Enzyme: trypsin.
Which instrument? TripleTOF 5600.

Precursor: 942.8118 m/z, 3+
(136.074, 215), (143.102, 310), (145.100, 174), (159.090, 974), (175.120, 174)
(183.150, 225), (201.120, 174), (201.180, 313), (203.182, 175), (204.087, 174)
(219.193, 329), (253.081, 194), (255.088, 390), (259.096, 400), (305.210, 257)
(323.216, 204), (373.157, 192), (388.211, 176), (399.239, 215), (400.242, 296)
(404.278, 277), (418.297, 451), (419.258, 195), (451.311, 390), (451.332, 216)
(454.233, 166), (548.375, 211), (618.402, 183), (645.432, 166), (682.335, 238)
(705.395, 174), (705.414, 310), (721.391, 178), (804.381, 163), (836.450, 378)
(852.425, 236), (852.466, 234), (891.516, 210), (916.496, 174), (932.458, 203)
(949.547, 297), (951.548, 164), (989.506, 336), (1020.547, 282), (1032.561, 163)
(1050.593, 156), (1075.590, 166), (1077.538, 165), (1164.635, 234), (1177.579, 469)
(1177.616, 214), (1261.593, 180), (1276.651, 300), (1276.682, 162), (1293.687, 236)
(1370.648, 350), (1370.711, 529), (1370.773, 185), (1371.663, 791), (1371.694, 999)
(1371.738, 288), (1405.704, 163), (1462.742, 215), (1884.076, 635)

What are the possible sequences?
1. [iTRAQ8plex]-IGTEMLTNEAGEVTSHLQGMFTR (confident)

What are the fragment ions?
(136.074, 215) none, (143.102, 310) none, (145.100, 174) none, (159.090, 974) none, (175.120, 174) y1
(183.150, 225) none, (201.120, 174) none, (201.180, 313) none, (203.182, 175) none, (204.087, 174) none
(219.193, 329) none, (253.081, 194) none, (255.088, 390) none, (259.096, 400) none, (305.210, 257) none
(323.216, 204) none, (373.157, 192) none, (388.211, 176) none, (399.239, 215) none, (400.242, 296) none
(404.278, 277) none, (418.297, 451) b1, (419.258, 195) none, (451.311, 390) none, (451.332, 216) none
(454.233, 166) none, (548.375, 211) a3, (618.402, 183) none, (645.432, 166) none, (682.335, 238) none
(705.395, 174) none, (705.414, 310) b4, (721.391, 178) none, (804.381, 163) none, (836.450, 378) b5
(852.425, 236) y7, (852.466, 234) none, (891.516, 210) none, (916.496, 174) none, (932.458, 203) none
(949.547, 297) b6, (951.548, 164) none, (989.506, 336) y8, (1020.547, 282) none, (1032.561, 163) b7-H2O
(1050.593, 156) b7, (1075.590, 166) none, (1077.538, 165) none, (1164.635, 234) b8, (1177.579, 469) y10
(1177.616, 214) none, (1261.593, 180) none, (1276.651, 300) y11, (1276.682, 162) none, (1293.687, 236) b9
(1370.648, 350) none, (1370.711, 529) none, (1370.773, 185) none, (1371.663, 791) none, (1371.694, 999) none
(1371.738, 288) none, (1405.704, 163) y12, (1462.742, 215) y13, (1884.076, 635) none

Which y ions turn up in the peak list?
y1, y7, y8, y10, y11, y12 and y13.

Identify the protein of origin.
Flap endonuclease 1 (DS421_19g650120, A0A6B9VA63), residues 49 to 71.

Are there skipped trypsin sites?
None present.